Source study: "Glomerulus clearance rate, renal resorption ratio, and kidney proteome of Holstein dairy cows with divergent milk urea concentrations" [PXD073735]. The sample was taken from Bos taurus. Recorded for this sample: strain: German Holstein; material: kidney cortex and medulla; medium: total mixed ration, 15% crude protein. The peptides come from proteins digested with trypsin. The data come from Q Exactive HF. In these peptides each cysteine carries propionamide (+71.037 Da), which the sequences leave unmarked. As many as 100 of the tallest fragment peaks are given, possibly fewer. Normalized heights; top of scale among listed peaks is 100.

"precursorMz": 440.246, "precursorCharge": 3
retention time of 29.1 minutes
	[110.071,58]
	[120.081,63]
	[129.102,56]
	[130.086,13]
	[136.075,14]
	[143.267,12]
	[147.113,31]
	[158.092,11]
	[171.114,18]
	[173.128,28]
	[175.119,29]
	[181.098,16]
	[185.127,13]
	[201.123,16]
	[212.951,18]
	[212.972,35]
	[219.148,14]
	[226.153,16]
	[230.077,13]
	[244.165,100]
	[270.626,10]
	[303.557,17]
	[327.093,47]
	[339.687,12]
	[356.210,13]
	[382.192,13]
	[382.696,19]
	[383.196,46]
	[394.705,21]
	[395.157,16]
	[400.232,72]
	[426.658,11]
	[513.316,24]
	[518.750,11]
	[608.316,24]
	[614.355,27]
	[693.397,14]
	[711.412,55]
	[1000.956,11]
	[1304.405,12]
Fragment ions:
ion	m/z
immonium H	110.071
y1-NH3	158.092
y1	175.119
y7++	356.210
b7-H2O++	394.705
y4	400.232
y5	513.316
b5	608.316
y6	614.355
y7-H2O	693.397
y7	711.412
Assignment: KNDLHPTLPAGR (fairly confident, 90%)
PTMs: none; Intensity explained: 33%; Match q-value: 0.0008; Neutral mass: 1317.716 Da; Order not fixed by the main ion series: K1-H5, P9-G11